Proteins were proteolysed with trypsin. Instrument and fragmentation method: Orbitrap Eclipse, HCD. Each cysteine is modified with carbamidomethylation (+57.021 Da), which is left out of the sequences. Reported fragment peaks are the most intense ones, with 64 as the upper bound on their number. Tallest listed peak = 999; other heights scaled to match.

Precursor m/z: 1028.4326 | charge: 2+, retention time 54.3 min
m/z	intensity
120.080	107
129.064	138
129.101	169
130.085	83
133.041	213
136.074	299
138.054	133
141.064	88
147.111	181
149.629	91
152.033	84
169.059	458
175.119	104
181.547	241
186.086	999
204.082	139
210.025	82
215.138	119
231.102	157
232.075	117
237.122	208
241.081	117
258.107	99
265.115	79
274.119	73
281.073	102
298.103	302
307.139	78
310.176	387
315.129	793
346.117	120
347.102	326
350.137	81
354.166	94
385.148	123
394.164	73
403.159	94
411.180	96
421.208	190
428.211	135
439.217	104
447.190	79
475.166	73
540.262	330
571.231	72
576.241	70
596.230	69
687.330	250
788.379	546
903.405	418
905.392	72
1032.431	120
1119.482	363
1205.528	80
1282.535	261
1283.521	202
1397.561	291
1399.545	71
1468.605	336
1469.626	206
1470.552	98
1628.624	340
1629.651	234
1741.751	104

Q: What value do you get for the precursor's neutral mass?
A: Neutral mass = 2 × (m/z − 1.00728) = 2054.851 Da.

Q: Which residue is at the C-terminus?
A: Lysine, i.e. K.

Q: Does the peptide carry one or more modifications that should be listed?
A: Yes: deamidation on N11.

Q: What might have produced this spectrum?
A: GQELCADYSEN(deam)TFTEYK
Certainty: 0.99

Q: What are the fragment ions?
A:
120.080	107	Imm-F
129.064	138	?
129.101	169	y_1-18
130.085	83	y_1-17
133.041	213	Imm-C(cam)
136.074	299	Imm-Y
138.054	133	?
141.064	88	?
147.111	181	y_1
149.629	91	?
152.033	84	?
169.059	458	b_2-17
175.119	104	?
181.547	241	?
186.086	999	b_2
204.082	139	?
210.025	82	?
215.138	119	?
231.102	157	?
232.075	117	int CA
237.122	208	?
241.081	117	?
258.107	99	int QE
265.115	79	?
274.119	73	int LC
281.073	102	?
298.103	302	b_3-17
307.139	78	?
310.176	387	y_2
315.129	793	b_3
346.117	120	?
347.102	326	int CAD
350.137	81	?
354.166	94	?
385.148	123	?
394.164	73	?
403.159	94	int ELC
411.180	96	b_4-17
421.208	190	y_3-18
428.211	135	b_4
439.217	104	y_3
447.190	79	?
475.166	73	?
540.262	330	y_4
571.231	72	?
576.241	70	?
596.230	69	?
687.330	250	y_5
788.379	546	y_6
903.405	418	y_7
905.392	72	?
1032.431	120	y_8
1119.482	363	y_9
1205.528	80	?
1282.535	261	y_10
1283.521	202	?
1397.561	291	y_11
1399.545	71	?
1468.605	336	y_12
1469.626	206	?
1470.552	98	?
1628.624	340	y_13
1629.651	234	?
1741.751	104	?